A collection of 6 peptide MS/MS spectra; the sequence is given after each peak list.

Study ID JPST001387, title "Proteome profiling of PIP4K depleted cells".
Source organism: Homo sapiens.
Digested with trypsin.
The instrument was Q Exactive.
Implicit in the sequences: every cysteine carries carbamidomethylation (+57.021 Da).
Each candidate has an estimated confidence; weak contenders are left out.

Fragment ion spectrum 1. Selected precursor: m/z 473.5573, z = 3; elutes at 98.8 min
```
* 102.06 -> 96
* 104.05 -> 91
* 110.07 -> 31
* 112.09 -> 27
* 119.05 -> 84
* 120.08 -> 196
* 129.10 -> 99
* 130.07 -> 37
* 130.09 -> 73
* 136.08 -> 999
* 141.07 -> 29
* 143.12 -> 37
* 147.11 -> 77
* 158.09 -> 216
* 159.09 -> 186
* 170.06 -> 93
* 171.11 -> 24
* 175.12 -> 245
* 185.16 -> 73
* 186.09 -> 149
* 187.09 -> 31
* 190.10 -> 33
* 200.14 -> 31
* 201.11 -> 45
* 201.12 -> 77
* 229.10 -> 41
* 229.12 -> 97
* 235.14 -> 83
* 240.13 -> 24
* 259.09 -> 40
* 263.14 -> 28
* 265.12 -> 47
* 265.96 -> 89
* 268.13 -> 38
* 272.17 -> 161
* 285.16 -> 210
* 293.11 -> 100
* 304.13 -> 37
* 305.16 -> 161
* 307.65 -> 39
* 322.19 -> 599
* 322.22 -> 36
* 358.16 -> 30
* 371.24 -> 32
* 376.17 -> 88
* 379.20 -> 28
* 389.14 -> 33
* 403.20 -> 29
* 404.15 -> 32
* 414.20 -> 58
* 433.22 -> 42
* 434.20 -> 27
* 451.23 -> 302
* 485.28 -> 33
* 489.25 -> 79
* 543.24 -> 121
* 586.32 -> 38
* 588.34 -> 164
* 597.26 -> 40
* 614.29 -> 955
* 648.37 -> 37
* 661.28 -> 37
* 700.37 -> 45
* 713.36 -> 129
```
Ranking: {"NAVEEYVYEFR": "99%"}
Mass error: -0.9 ppm
Cleavages seen: 9 of 10
Matched peaks: 175.12 y1+, 322.19 y2+, 451.23 y3+, 614.29 y4+, 307.65 y4++, 713.36 y5+, 186.09 b2+, 285.16 b3+, 414.20 b4+, 543.24 b5+, 305.16 y2-NH3+, 433.22 y3-H2O+, 434.20 y3-NH3+, 597.26 y4-NH3+, 268.13 b3-NH3+, 158.09 a2+, 143.12 int(AV-CO), 171.11 int(AV), 201.12 int(VE-CO), 229.12 int(VE), 235.14 int(YV-CO), 259.09 int(EE), 263.14 int(YV), 265.12 int(EY-CO), 293.11 int(EY), 358.16 int(VEE), 102.06 immonium E, 112.09 immonium R-NH3, 120.08 immonium F, 136.08 immonium Y

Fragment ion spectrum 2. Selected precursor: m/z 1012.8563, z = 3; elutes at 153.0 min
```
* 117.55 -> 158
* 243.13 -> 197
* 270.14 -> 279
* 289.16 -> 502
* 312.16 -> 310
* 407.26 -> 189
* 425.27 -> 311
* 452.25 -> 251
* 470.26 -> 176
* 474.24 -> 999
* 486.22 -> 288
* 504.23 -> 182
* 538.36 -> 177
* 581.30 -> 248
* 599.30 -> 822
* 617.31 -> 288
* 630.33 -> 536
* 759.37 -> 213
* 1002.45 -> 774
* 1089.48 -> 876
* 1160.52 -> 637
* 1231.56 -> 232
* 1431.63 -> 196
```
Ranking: {"SSLESIPLTLLPAAAAAGAAAASGGEEGVGGAGGR": "90%"}
Mass error: -1.7 ppm
Cleavages seen: 10 of 34
Matched peaks: 289.16 y3+, 474.24 y6+, 630.33 y8+, 759.37 y9+, 1002.45 y12+, 1089.48 y13+, 1160.52 y14+, 1231.56 y15+, 504.23 b5+, 617.31 b6+, 270.14 b3-H2O+, 486.22 b5-H2O+, 599.30 b6-H2O+, 243.13 int(LE), 425.27 int(IPLT), 538.36 int(PLTLL)

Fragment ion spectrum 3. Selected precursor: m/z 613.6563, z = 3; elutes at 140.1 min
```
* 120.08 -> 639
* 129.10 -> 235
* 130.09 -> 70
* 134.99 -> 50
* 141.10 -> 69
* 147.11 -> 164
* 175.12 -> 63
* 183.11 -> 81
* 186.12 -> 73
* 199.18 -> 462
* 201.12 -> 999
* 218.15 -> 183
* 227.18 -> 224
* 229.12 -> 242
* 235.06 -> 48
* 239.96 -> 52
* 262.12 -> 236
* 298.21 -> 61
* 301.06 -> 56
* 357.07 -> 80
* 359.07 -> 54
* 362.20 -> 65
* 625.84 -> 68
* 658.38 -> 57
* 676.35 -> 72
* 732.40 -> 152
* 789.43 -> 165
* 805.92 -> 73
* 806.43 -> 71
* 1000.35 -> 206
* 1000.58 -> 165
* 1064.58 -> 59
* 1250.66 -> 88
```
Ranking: {"DLFNVDAFKLESLEAK": "99%"}
Mass error: +0.5 ppm
Cleavages seen: 8 of 15
Matched peaks: 147.11 y1+, 218.15 y2+, 676.35 y6+, 789.43 y7+, 1064.58 y9+, 1250.66 y11+, 625.84 y11++, 732.40 y13++, 805.92 y14++, 229.12 b2+, 129.10 y1-H2O+, 130.09 y1-NH3+, 201.12 a2+, 262.12 int(FN), 120.08 immonium F

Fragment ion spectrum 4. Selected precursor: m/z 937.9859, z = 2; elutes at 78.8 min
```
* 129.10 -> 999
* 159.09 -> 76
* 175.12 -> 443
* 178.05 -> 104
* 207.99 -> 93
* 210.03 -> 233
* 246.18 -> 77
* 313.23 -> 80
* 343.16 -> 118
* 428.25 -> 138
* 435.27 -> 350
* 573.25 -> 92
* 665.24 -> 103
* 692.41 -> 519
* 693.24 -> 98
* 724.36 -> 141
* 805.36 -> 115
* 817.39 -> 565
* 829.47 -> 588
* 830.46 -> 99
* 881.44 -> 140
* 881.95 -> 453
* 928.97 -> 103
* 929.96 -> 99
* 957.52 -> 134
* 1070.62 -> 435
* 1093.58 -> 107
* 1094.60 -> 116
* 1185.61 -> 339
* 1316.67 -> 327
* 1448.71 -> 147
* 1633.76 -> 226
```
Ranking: {"LKGEMMDLQHGSLFLR": "99%"}
Mass error: +1.6 ppm
Cleavages seen: 10 of 15
Matched peaks: 175.12 y1+, 435.27 y3+, 692.41 y6+, 829.47 y7+, 957.52 y8+, 1070.62 y9+, 1316.67 y11+, 724.36 y12++, 817.39 y14++, 881.44 y15++, 428.25 b4+, 805.36 b7+, 928.97 prec-H2O++

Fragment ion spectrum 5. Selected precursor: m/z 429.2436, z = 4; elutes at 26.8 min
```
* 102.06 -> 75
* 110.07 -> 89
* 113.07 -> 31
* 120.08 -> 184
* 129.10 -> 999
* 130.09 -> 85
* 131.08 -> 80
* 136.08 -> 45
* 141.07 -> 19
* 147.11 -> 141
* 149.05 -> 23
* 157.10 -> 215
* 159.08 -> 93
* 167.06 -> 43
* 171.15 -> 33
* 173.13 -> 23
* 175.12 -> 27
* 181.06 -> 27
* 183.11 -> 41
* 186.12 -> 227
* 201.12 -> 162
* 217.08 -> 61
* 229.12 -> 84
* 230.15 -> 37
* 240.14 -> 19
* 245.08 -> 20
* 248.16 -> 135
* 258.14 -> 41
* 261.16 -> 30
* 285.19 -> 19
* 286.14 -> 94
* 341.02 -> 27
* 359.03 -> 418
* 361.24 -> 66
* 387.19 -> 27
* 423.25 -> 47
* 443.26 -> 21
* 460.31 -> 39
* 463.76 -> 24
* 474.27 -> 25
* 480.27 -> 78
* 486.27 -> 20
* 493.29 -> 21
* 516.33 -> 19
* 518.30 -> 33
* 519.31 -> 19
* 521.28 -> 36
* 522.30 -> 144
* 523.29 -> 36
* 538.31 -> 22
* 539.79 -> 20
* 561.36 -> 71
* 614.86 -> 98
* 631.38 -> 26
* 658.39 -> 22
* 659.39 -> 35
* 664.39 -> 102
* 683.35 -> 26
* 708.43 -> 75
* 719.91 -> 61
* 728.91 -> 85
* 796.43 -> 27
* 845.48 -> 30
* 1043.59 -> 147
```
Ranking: {"TGVEVGKPTHFTVLTK": "99%"}
Mass error: -0.5 ppm
Cleavages seen: 13 of 15
Matched peaks: 147.11 y1+, 248.16 y2+, 361.24 y3+, 460.31 y4+, 561.36 y5+, 708.43 y6+, 845.48 y7+, 423.25 y7++, 1043.59 y9+, 522.30 y9++, 614.86 y11++, 664.39 y12++, 443.26 y12+++, 728.91 y13++, 538.31 y15+++, 159.08 b2+, 258.14 b3+, 387.19 b4+, 129.10 y1-H2O+, 130.09 y1-NH3+, 719.91 y13-H2O++, 141.07 b2-H2O+, 240.14 b3-H2O+, 131.08 a2+, 230.15 a3+, 285.19 int(VGK), 286.14 int(GVE), 683.35 int(PTHFTV), 102.06 immonium E, 110.07 immonium H, 120.08 immonium F

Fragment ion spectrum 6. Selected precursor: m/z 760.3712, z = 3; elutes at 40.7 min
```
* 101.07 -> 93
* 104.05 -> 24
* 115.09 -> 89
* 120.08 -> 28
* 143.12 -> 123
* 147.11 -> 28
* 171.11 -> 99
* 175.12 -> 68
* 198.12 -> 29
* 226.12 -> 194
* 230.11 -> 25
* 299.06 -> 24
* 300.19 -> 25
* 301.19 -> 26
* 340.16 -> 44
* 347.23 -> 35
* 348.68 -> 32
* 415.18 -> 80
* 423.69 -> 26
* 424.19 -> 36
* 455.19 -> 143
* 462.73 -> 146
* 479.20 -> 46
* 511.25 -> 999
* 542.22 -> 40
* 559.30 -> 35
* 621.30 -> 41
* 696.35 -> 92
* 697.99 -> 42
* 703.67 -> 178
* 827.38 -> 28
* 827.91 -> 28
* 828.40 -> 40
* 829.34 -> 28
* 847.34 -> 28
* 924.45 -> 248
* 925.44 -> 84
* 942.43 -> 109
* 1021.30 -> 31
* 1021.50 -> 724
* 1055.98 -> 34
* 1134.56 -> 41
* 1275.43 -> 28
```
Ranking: {"VAPQNDSFGTQLPPMHQQQR": "99%"}
Mass error: +0.2 ppm
Cleavages seen: 10 of 19
Matched peaks: 175.12 y1+, 559.30 y4+, 696.35 y5+, 348.68 y5++, 827.38 y6+, 924.45 y7+, 462.73 y7++, 1021.50 y8+, 511.25 y8++, 1134.56 y9+, 827.91 y14++, 942.43 y16++, 703.67 y18+++, 171.11 b2+, 340.16 y5-NH3++, 143.12 a2+, 198.12 int(PQ-CO), 226.12 int(PQ), 230.11 int(TQ), 455.19 int(PQND), 542.22 int(PQNDS), 101.07 immonium Q, 104.05 immonium M, 120.08 immonium F